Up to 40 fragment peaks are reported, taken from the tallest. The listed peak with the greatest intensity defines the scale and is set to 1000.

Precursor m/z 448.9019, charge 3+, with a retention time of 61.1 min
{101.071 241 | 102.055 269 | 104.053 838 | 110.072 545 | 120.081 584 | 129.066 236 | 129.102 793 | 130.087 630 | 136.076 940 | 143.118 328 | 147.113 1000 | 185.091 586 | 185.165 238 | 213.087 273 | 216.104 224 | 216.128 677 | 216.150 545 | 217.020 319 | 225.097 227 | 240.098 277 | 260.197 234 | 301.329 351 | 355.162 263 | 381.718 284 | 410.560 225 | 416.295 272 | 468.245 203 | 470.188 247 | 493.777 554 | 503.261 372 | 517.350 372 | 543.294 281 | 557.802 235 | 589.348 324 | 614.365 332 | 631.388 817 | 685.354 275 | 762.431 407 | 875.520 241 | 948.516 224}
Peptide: DPEQLMNTLRK - almost certain
Modified residues: none
Chemical formula: C56H97N17O19S
Calculated mass: 1343.6867 Da
Matched intensity: 56%
Bonds covered: 8 of 10
From protein: DNA-directed RNA polymerase II subunit RPB2 (Polr2b, Q8CFI7)
Organism: Mus musculus
Observed mass: 1343.684 Da
Interpreted peaks:
- immonium Q, 101.071
- immonium E, 102.055
- immonium M, 104.053
- y1-H2O, 129.102
- y1-NH3, 130.087
- y1, 147.113
- a2, 185.091
- b2, 213.087
- internal PEQ, 355.162
- y6 2+, 381.718
- y10 3+, 410.560
- y3, 416.295
- internal PEQL, 468.245
- b4, 470.188
- y8-NH3 2+, 493.777
- y4, 517.350
- y9-H2O 2+, 557.802
- y5-NH3, 614.365
- y5, 631.388
- y6, 762.431
- y7, 875.520

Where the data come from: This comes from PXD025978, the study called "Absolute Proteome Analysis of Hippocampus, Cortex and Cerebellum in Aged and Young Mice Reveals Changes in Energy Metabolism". The origin of the sample is Mus musculus. Protease: trypsin. The measurements used Q Exactive HF as the mass spectrometer and HCD for fragmentation.